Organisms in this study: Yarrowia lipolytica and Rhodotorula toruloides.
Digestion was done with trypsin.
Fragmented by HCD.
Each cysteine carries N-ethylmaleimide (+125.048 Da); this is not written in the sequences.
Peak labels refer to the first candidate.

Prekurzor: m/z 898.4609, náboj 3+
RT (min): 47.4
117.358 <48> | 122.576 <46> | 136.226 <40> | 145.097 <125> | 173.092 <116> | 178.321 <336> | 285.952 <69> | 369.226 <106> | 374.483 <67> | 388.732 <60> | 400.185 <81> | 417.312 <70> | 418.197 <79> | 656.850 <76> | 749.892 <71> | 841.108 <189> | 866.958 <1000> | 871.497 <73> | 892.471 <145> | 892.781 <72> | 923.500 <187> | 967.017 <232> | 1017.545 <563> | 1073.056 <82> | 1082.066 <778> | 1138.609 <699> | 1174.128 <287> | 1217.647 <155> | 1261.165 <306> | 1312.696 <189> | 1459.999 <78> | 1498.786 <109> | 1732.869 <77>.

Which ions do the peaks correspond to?
369.226 = y3; 871.497 = y8; 1312.696 = y13; 656.850 = y13^2+; 1498.786 = y15; 749.892 = y15^2+; 866.958 = y17^2+; 923.500 = y18^2+; 967.017 = y19^2+; 1017.545 = y20^2+; 1082.066 = y21^2+; 1138.609 = y22^2+; 1174.128 = y23^2+; 1217.647 = y24^2+; 1261.165 = y25^2+; 841.108 = y25^3+; 173.092 = b2; 418.197 = b5; 1073.056 = y21-H2O^2+; 400.185 = b5-H2O; 145.097 = a2; 892.471 = p-H2O^3+; 892.781 = p-NH3^3+

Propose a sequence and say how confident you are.
TASSALETSLPHSVGPESATTTAKPPR
Estimated confidence: 99%